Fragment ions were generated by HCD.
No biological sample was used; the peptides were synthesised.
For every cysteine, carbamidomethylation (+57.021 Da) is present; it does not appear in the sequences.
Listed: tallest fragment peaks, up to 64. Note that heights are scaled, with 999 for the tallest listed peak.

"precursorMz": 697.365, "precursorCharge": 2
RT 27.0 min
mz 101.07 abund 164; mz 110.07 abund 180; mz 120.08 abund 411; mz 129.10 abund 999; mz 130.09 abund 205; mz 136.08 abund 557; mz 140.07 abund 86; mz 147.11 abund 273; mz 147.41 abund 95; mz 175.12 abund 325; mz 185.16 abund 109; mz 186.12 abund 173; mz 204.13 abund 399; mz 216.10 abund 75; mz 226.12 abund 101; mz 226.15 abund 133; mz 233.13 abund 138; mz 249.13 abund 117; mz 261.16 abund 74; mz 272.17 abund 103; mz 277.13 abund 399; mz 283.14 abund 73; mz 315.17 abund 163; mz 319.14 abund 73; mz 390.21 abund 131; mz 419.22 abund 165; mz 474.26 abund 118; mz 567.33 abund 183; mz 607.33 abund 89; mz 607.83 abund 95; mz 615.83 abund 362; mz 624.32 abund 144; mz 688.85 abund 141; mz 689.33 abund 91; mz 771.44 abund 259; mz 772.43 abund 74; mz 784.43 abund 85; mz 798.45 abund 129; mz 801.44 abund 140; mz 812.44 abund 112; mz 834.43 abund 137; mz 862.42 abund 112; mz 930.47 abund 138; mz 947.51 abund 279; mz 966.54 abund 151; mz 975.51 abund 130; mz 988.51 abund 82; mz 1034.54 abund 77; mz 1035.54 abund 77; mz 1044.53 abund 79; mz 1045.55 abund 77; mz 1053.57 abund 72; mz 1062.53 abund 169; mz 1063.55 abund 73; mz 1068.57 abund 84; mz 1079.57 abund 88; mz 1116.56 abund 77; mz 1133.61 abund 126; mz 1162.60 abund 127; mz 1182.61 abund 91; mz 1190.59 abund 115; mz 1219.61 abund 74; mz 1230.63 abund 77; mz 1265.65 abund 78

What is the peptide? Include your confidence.
YPQVRSMISQGK [99%]

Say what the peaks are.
{"101.07": "imm. Q", "129.10": "y1-H2O", "130.09": "y1-NH3", "136.08": "imm. Y", "147.11": "y1", "186.12": "y2-H2O", "204.13": "y2", "233.13": "a2", "315.17": "y3-NH3", "419.22": "y4", "607.33": "y11-NH3^2+", "607.83": "y11-NH3^2+ 13C", "615.83": "y11^2+", "624.32": "b11^2+", "688.85": "p-NH3^2+", "834.43": "a7", "862.42": "b7", "947.51": "a8", "975.51": "b8", "988.51": "y9-NH3", "1034.54": "a9", "1035.54": "a9 13C", "1044.53": "b9-H2O", "1062.53": "b9", "1133.61": "y10", "1162.60": "a10", "1190.59": "b10"}

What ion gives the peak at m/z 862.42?
The signal at m/z 862.42 corresponds to b7, namely the first 7 residues (YPQVRSM), charge 1+.

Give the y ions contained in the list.
y1, y2, y4, y10 and y11.

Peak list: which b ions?
b7, b8, b9, b10 and b11.